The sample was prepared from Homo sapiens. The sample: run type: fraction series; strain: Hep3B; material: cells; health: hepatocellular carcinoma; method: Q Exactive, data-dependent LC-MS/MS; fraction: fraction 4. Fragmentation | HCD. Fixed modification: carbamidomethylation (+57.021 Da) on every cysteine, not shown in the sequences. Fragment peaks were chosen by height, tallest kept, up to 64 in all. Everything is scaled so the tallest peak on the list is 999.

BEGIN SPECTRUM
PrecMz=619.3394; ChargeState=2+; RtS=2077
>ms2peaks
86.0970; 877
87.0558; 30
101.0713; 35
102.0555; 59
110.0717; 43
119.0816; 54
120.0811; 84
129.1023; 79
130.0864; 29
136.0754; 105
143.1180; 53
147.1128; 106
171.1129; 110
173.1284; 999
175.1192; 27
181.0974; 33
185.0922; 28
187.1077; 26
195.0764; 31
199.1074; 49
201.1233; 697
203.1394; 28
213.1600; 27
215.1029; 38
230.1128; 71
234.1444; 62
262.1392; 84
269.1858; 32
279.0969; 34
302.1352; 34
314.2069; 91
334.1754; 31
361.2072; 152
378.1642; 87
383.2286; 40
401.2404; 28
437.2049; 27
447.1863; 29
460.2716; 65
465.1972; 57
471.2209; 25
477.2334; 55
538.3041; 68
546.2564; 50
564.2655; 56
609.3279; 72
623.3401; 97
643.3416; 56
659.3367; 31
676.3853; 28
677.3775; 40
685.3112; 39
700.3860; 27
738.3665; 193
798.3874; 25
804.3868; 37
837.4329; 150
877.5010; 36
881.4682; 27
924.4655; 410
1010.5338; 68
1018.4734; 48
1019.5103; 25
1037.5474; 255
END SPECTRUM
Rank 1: SLLSVDYVVDK, secure
Mods: none
Formula: C56H92N12O19
Error: +3.3 ppm
Intensity explained: 74%
Bond coverage: 9 of 10
Protein: Sulfotransferase 2A1 (SULT2A1, Q06520)
Position in protein: 232-242
Neutral mass: 1236.664 Da
Order not fixed by the main ion series: S1-L2
Identified fragments:
* 173.1284 = a2
* 86.0970 = imm. L/I
* 201.1233 = b2
* 924.4655 = y8
* 1037.5474 = y9
* 738.3665 = y6
* 361.2072 = y3
* 837.4329 = y7
* 147.1128 = y1
* 136.0754 = imm. Y
* 623.3401 = y5
* 314.2069 = b3
* 378.1642 = internal-VDY
* 262.1392 = y2
* 129.1023 = y1-H2O
* 460.2716 = y4
* 465.1972 = internal-SVDY
* 477.2334 = internal-VDYV
* 383.2286 = b4-H2O
* 215.1029 = internal-VD
* 302.1352 = internal-SVD
* 279.0969 = internal-DY
* 130.0864 = y1-NH3
* 401.2404 = b4
* 187.1077 = internal-SV